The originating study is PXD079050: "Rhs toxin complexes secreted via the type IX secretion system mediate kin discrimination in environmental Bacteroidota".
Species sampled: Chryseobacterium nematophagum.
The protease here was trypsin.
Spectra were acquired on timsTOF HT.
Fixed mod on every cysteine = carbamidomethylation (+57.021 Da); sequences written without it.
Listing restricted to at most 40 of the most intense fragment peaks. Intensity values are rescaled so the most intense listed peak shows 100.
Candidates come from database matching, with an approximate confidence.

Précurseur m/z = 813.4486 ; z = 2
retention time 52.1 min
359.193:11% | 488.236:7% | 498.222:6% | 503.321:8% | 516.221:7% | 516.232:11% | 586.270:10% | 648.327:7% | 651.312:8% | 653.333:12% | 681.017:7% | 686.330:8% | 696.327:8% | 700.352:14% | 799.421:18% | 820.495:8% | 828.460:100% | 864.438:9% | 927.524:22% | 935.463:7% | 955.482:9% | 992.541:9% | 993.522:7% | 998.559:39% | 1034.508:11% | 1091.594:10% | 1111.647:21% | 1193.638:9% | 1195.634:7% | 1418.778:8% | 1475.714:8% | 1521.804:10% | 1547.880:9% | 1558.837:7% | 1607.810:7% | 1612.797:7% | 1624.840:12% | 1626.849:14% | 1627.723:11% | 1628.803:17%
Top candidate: SANIEIAVPDISLAGR [very likely, 90%]
Modified residues: none; Chemical formula: C70H120N20O24; Theoretical neutral mass: 1624.8784 Da; Mass error: +2.6 ppm; Backbone bonds with an ion: 4 of 15; Residues whose order the peaks leave open: S1-E5, P9-R16
Marked peaks:
mz,ion
828.460,y8
927.524,y9 +V
998.559,y10 +A
1111.647,y11 +I
1521.804,y15-NH3
498.222,b5-NH3